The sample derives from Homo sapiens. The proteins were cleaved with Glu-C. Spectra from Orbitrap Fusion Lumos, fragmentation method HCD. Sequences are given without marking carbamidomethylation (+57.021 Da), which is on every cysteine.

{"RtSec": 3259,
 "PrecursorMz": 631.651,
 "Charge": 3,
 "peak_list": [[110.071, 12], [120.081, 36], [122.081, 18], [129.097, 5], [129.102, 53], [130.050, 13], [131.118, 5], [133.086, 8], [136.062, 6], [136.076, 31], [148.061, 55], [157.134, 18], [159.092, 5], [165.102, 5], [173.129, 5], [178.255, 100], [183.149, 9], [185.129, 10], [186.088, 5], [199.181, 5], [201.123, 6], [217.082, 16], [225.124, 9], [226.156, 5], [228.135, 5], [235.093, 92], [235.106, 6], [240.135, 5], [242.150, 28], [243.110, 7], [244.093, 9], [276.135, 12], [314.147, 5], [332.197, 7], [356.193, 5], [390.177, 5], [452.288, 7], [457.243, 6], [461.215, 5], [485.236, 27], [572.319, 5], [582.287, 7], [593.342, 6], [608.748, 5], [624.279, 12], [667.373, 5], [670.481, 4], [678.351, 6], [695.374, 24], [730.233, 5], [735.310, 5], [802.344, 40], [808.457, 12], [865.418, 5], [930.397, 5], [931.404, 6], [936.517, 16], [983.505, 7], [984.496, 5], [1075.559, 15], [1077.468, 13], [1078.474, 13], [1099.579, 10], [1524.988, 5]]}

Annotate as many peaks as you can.
- 148.061: y1
- 235.093: y2
- 242.150: b2
- 356.193: b3
- 485.236: b4
- 582.287: b5
- 695.374: b6
- 808.457: b7
- 936.517: b8
- 1099.579: b9
- 130.050: y1-H2O
- 217.082: y2-H2O
- 225.124: b2-NH3
- 678.351: b6-NH3
- 457.243: a4
- 667.373: a6
- 186.088: int. NA
- 243.110: int. QN
- 244.093: int. NE
- 276.135: int. FQ
- 314.147: int. QNA
- 390.177: int. FQN
- 452.288: int. PILQ
- 461.215: int. FQNA
- 120.081: immonium F
- 136.076: immonium Y

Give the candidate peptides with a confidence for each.
#1 LQNEPILQYFQNAVSE	very strong

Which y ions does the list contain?
y1 and y2.

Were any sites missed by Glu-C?
No missed sites.